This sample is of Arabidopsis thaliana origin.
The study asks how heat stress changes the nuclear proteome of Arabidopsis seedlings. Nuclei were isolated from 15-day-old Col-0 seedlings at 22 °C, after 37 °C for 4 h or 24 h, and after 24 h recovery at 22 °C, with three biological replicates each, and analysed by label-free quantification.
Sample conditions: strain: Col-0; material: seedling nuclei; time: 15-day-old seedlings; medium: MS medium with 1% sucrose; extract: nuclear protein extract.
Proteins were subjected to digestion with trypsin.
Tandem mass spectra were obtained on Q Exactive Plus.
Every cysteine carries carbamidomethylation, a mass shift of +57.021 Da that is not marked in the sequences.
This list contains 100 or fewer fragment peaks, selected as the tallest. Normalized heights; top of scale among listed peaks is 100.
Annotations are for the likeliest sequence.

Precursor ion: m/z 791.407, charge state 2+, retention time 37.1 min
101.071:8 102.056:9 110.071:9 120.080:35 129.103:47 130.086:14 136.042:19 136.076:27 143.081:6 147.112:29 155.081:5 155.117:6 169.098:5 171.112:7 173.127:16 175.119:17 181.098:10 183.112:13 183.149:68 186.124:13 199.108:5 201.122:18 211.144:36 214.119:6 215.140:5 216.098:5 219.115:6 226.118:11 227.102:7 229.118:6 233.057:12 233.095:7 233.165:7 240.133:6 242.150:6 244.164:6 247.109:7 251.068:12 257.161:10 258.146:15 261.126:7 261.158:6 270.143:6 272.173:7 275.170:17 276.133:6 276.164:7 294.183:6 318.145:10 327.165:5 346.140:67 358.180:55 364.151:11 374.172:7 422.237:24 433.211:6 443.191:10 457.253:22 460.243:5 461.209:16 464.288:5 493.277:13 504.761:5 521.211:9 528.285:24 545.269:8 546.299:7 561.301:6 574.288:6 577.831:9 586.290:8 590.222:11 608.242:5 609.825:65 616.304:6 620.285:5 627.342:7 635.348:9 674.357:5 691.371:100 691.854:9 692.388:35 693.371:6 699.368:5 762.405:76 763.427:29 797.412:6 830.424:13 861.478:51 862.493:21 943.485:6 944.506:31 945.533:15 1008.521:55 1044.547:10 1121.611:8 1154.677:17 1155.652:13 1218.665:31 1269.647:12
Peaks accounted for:
m/z 101.071: immonium Q
m/z 120.080: immonium F
m/z 129.103: y(1)-H2O
m/z 130.086: y(1)-NH3
m/z 147.112: y(1)
m/z 169.098: int(AP)
m/z 171.112: int(VA)
m/z 173.127: a(2)
m/z 181.098: int(PT-H2O)
m/z 183.112: b(2)-H2O
m/z 183.149: int(PI-CO)
m/z 199.108: int(PT)
m/z 201.122: b(2)
m/z 211.144: int(PI)
m/z 219.115: int(M(+15.99)V-CO)
m/z 233.057: int(SM(+31.99)-H2O)
m/z 247.109: int(M(+15.99)V)
m/z 251.068: int(SM(+31.99))
m/z 257.161: y(2)-H2O
m/z 258.146: y(2)-NH3
m/z 261.126: int(IM(+15.99))
m/z 270.143: int(APT)
m/z 275.170: y(2)
m/z 276.133: int(FQ)
m/z 318.145: int(M(+15.99)VA)
m/z 346.140: b(3)-H2O
m/z 358.180: int(PIM(+15.99))
m/z 364.151: b(3)
m/z 374.172: int(M(+31.99)PI)
m/z 422.237: y(3)
m/z 433.211: a(4)
m/z 443.191: b(4)-H2O
m/z 461.209: b(4)
m/z 493.277: y(4)
m/z 504.761: y(9)++
m/z 528.285: int(PIM(+15.99)VA)
m/z 545.269: int(PTAFQ)
m/z 561.301: y(10)++
m/z 574.288: b(5)
m/z 577.831: y(11)-CH4SO++
m/z 609.825: y(11)++
m/z 674.357: y(6)-NH3
m/z 691.371: y(6)
m/z 762.405: y(7)
m/z 861.478: y(8)
m/z 1008.521: y(9)
m/z 1121.611: y(10)
m/z 1218.665: y(11)
Candidate: ISM(+31.99)PIM(+15.99)VAPTAFQK
Est. probability: 90%
Modified residues: dioxidation on M3 and oxidation on M6; Elemental formula: C70H116N16O21S2; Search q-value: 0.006; Observed mass: 1580.799 Da; Order taken from the database: I1-S2, P9-T10